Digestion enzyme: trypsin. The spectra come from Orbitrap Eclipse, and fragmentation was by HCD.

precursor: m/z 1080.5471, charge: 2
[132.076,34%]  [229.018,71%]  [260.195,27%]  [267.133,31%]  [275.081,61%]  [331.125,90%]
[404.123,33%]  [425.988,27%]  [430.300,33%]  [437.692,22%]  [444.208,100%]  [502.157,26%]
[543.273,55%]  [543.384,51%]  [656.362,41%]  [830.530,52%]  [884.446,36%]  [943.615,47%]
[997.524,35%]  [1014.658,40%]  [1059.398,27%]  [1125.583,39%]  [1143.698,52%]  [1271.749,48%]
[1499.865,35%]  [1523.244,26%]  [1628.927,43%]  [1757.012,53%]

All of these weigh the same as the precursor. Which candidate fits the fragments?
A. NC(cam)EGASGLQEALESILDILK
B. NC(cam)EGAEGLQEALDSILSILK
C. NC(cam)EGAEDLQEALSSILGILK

Candidate C, NC(cam)EGAEDLQEALSSILGILK.

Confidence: secure
Peak labels:
260.195	y2+
275.081	b2+
404.123	b3+
430.300	y4+
543.384	y5+
830.530	y8+
943.615	y9+
1014.658	y10+
1143.698	y11+
1271.749	y12+
1499.865	y14+
1628.927	y15+